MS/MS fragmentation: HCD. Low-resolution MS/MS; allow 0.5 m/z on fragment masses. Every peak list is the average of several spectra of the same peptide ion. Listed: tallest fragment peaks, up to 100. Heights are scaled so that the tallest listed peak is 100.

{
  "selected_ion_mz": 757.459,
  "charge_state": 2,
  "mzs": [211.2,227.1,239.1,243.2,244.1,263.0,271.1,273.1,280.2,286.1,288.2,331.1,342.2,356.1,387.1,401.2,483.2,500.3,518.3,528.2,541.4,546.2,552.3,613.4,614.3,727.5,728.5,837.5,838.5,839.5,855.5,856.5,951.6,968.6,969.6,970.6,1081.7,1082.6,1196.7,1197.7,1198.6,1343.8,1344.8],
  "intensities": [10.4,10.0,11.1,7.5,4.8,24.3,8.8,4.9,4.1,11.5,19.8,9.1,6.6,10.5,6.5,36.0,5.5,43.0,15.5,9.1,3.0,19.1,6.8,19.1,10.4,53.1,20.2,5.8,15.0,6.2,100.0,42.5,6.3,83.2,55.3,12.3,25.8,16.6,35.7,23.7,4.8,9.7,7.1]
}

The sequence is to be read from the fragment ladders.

Converting the precursor at m/z 757.459 (2+) to neutral mass gives 1512.903 Da.

Reading the y ions from the C-terminus, with water plus a proton (19.018) as the start:
y2 288.2: +269.2 = a gap that could be L/I + R
y3 401.2: +113.0 = L/I
y4 500.3: +99.1 = V
y5 613.4: +113.1 = L/I
y6 727.5: +114.1 = N
y7 855.5: +128.0 = K/Q
y8 968.6: +113.1 = L/I
y9 1081.7: +113.1 = L/I
y10 1196.7: +115.0 = D
y11 1343.8: +147.1 = F
The gap from the last y ion to the whole peptide (MH+) is 170.1, which corresponds to a gap that could be A + V, or G + L/I

Putting the steps together: [170.1]FDLL(K/Q)NLVL[269.2]. This is not a full sequence. L = Leu or Ile.

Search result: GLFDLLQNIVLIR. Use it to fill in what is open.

GL weighs 170.106, for the gap of 170.1.
IR weighs 269.185, for the gap of 269.2.
Peptide mass: 1512.903 Da (calculated).

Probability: 99%
What each peak is: y2-NH3 at 271.1, y2 at 288.2, y3 at 401.2, y4-NH3 at 483.2, y4 at 500.3, a5 at 518.3, b5-H2O at 528.2, y9^2+ at 541.4, b5 at 546.2, y5 at 613.4, y6 at 727.5, y6 isotope at 728.5, y7-H2O at 837.5, y7-NH3 at 838.5, y7-NH3 isotope at 839.5, y7 at 855.5, y7 isotope at 856.5, y8-NH3 at 951.6, y8 at 968.6, y8 isotope at 969.6, y9 at 1081.7, y9 isotope at 1082.6, y10 at 1196.7, y10 isotope at 1197.7, y11 at 1343.8, y11 isotope at 1344.8